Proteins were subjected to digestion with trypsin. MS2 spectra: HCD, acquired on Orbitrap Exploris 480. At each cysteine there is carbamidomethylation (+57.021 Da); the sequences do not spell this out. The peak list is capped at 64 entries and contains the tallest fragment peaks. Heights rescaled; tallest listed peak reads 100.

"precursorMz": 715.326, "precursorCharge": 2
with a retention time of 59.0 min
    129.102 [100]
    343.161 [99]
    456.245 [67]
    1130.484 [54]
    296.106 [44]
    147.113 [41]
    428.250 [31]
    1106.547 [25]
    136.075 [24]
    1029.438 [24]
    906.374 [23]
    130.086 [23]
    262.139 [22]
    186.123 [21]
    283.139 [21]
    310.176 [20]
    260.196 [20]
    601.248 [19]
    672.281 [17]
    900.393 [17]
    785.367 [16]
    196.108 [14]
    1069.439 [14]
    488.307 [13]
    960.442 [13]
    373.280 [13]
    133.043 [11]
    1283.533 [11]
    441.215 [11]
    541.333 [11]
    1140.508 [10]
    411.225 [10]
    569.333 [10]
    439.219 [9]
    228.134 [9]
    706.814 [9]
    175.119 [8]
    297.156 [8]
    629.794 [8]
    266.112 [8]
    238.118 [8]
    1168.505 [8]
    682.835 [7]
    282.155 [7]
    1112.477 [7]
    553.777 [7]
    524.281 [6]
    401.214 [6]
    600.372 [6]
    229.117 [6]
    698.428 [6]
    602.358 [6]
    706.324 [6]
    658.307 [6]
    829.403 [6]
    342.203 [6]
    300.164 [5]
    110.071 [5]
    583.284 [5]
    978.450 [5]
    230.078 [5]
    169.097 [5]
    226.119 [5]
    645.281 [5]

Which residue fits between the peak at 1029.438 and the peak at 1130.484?
The interval measures 101.046 and matches threonine (T), residue mass 101.048.

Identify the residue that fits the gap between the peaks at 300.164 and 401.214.
Between the peaks lies a gap of 101.050, matching threonine (T), for which the residue mass is 101.048.

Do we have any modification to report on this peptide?
No.

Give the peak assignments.
y1-H2O 129.10, y1-NH3 130.09, imm. C(cam) 133.04, imm. Y 136.08, y1 147.11, b3-H2O 282.16, b3-NH3 283.14, b3 300.16, y2 310.18, b4 401.21, y3 441.22, y4 601.25, y10^2 629.79, b6 645.28, y11^2 658.31, y5 672.28, precursor-H2O^2 706.32, precursor-NH3^2 706.81, y6 785.37, b8 829.40, y7 900.39, y8 1029.44, y9-H2O 1112.48, y9 1130.48, b11 1283.53

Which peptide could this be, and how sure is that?
NGKTEDLACMYK
Assignment confidence: 0.99

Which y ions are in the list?
y1, y2, y3, y4, y5, y6, y7, y8, y9, y10 and y11.